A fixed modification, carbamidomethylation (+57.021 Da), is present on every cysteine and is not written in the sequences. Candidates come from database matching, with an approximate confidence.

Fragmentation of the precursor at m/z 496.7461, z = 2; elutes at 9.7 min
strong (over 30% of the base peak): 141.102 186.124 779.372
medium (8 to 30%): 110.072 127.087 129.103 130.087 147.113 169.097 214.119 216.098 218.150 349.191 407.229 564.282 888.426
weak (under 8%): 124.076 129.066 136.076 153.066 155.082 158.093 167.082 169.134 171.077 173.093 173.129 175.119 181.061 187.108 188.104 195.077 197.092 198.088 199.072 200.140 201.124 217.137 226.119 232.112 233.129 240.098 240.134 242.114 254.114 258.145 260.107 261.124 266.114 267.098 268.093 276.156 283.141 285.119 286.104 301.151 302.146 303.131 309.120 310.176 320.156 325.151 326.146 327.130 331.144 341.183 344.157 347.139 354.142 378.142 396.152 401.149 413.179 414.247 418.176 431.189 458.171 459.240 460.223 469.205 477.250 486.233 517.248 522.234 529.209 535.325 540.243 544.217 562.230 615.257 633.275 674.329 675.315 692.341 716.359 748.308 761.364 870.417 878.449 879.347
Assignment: NVSQSQMAK
Confidence: confident
Modified residues: none | Monoisotopic mass: 991.4757 Da | Precursor mass error: +2.0 ppm | Intensity explained: 63% | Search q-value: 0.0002 | Precursor neutral mass: 991.478 Da | Order not shown by the fragments: none
Assigned peaks: y1-H2O = 129.103, y1-NH3 = 130.087, y1 = 147.113, int. VS-H2O = 169.097, a2 = 186.124, int. VS = 187.108, int. SQ-CO = 188.104, b2-NH3 = 197.092, int. SQ-H2O = 198.088, y2-H2O = 200.140, y2-NH3 = 201.124, b2 = 214.119, int. SQ = 216.098, y2 = 218.150, int. QM-CO = 232.112, int. QM = 260.107, b3-H2O = 283.141, int. SQS-H2O = 285.119, b3 = 301.151, int. SQS = 303.131, int. QSQ-H2O = 326.146, int. QMA = 331.144, int. QSQ = 344.157, int. SQM = 347.139, y3 = 349.191, int. SQMA = 418.176, int. SQSQ = 431.189, y4-H2O = 459.240, y4-NH3 = 460.223, y4 = 477.250, y5 = 564.282, y6-H2O = 674.329, y6-NH3 = 675.315, y6 = 692.341, y7-H2O = 761.364, y7 = 779.372, y8 = 878.449

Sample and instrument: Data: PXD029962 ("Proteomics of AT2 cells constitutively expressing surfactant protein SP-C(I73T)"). organism=Mus musculus. Conditions of this sample: strain: C57BL/6J; material: isolated lung alveolar type 2 cells; genotype: Sftpc I73T knock-in (I73T/CreERT). Proteins were subjected to digestion with trypsin. The instrument in this experiment was Q Exactive HF; ions were fragmented by HCD.